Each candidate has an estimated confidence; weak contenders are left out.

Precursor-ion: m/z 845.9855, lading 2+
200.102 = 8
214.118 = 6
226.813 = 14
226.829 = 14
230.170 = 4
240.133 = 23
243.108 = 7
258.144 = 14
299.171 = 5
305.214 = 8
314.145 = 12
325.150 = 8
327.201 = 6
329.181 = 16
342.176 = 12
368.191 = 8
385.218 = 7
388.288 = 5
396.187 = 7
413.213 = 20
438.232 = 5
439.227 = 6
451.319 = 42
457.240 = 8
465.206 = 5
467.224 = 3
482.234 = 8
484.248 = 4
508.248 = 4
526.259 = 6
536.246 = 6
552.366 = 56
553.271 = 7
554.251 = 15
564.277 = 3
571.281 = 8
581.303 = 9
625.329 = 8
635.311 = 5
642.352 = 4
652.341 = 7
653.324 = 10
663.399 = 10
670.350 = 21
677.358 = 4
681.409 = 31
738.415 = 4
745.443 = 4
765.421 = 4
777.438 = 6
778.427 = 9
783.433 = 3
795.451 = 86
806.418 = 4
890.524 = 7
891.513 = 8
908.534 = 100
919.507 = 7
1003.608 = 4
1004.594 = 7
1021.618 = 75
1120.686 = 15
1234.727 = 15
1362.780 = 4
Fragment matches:
ion	m/z
y1	451.32
y2	552.37
y3	681.41
y4	795.45
y5	908.53
y6	1021.62
y7	1120.69
y8	1234.73
y9	1362.78
b3	258.14
b4	329.18
b5	457.24
b6	571.28
b7	670.35
b8	783.43
y3-H2O	663.40
y4-H2O	777.44
y4-NH3	778.43
y5-H2O	890.52
y5-NH3	891.51
y6-H2O	1003.61
y6-NH3	1004.59
b3-H2O	240.13
b5-H2O	439.23
b6-H2O	553.27
b6-NH3	554.25
b7-H2O	652.34
b7-NH3	653.32
b8-H2O	765.42
a7	642.35
internal AQ	200.10
internal NV	214.12
internal QN	243.11
internal VAQ	299.17
internal AQN	314.15
internal NVI	327.20
internal QNV	342.18
internal VAQN	413.21
tag ion	305.21
Proposed sequence: ASVAQNVILNETK[TMTpro], probability 99%
Monoisotopic mass: 1689.9586 Da | Precursor mass error: -1.3 ppm | Explained intensity: 82% | Backbone bonds with an ion: 10 of 12 | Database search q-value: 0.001 | Protein's organism: Bdellovibrio bacteriovorus | Measured neutral mass: 1689.956 Da

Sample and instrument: The proteins had been digested by trypsin. The measurements were made on Orbitrap Fusion Lumos.